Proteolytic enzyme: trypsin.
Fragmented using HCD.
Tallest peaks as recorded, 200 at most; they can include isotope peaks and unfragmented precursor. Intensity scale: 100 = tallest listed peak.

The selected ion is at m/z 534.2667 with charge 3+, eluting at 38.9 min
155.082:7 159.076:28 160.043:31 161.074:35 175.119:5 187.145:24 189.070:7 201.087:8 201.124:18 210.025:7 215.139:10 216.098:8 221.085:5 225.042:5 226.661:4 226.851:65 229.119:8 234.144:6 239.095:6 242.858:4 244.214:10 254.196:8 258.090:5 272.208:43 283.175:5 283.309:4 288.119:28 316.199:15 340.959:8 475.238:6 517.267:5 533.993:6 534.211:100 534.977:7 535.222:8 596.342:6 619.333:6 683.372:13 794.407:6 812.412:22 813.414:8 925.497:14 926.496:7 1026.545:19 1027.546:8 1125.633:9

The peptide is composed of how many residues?
It has 15 residues.

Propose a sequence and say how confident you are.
{"GMSAEVTIESSKFSK": "99%"}

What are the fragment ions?
m/z 161.074: a2
m/z 189.070: b2
m/z 234.144: y2
m/z 258.090: b3-H2O
m/z 288.119: internal-SAE
m/z 596.342: y5
m/z 683.372: y6
m/z 794.407: y7-H2O
m/z 812.412: y7
m/z 813.414: y7 isotope
m/z 925.497: y8
m/z 926.496: y8 isotope
m/z 1026.545: y9
m/z 1027.546: y9 isotope
m/z 1125.633: y10

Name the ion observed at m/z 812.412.
m/z 812.412 represents y7, namely the last 7 residues (ESSKFSK), charge 1+.

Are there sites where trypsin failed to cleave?
1 left uncut: after K12.